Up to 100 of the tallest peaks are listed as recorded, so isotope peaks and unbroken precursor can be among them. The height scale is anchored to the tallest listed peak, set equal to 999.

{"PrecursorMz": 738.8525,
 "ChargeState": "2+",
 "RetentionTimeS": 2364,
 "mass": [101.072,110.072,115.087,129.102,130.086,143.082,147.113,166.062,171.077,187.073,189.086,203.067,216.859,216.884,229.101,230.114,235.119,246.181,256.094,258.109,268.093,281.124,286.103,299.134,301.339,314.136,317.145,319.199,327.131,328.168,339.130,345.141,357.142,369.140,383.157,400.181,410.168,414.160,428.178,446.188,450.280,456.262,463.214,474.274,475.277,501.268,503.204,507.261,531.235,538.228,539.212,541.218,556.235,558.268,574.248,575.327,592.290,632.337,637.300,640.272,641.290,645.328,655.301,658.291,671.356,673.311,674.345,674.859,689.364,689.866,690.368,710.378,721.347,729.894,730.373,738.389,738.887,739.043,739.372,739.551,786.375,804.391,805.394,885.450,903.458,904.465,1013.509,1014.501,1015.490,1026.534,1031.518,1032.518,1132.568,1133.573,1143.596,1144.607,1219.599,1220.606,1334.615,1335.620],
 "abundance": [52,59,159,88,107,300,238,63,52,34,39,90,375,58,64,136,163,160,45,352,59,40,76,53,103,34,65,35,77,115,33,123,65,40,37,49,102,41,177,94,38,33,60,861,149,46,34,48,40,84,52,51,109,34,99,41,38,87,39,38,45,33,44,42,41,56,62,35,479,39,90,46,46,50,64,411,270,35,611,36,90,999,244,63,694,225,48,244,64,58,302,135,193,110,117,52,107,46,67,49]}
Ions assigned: 147.113 y1 +K, 246.181 y2 +V, 474.274 y4 +PM, 575.327 y5 +T, 689.364 y7 +GG, 804.391 y8 +D, 903.458 y9 +V, 1031.518 y10 +Q, 1132.568 y11 +T, 1219.599 y12 +S, 1334.615 y13 +D, 143.082 b2 +AA, 258.109 b3 +D, 345.141 b4 +S, 446.188 b5 +T, 574.248 b6 +Q, 673.311 b7 +V, 129.102 y1-H2O, 130.086 y1-NH3, 456.262 y4-H2O, 671.356 y7-H2O, 786.375 y8-H2O, 885.450 y9-H2O, 1013.509 y10-H2O, 1014.501 y10-NH3, 507.261 y10-H2O++, 558.268 y11-NH3++, 327.131 b4-H2O, 428.178 b5-H2O, 556.235 b6-H2O, 655.301 b7-H2O, 115.087 a2, 230.114 a3, 317.145 a4, 171.077 int ST-H2O, 187.073 int AD, 189.086 int ST, 203.067 int DS, 229.101 int PM, 328.168 int PMV, 400.181 int QVDG, 101.072 imm Q, 475.277 y4 isotope, 690.368 y7 isotope, 805.394 y8 isotope, 904.465 y9 isotope, 1032.518 y10 isotope, 1133.573 y11 isotope, 1220.606 y12 isotope, 1335.620 y13 isotope
Proposed sequence: AADSTQVDGGTPMVK
Confidence: secure, 99%
PTMs: none | Formula: C60H101N17O24S | Calculated mass: 1475.6926 Da | Error: -1.5 ppm | Matched intensity: 66% | Cleavages seen: 11 of 14 | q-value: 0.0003 | Protein: Band 4.1-like protein 1 (Epb41l1, Q9Z2H5) | Protein's organism: Mus musculus | Order not fixed by the main ion series: P12-M13

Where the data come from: Source organism: Mus musculus. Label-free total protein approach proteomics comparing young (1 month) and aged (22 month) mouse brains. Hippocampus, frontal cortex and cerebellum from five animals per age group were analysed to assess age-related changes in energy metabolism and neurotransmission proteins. Proteolysis: trypsin. Setup: Q Exactive HF, HCD.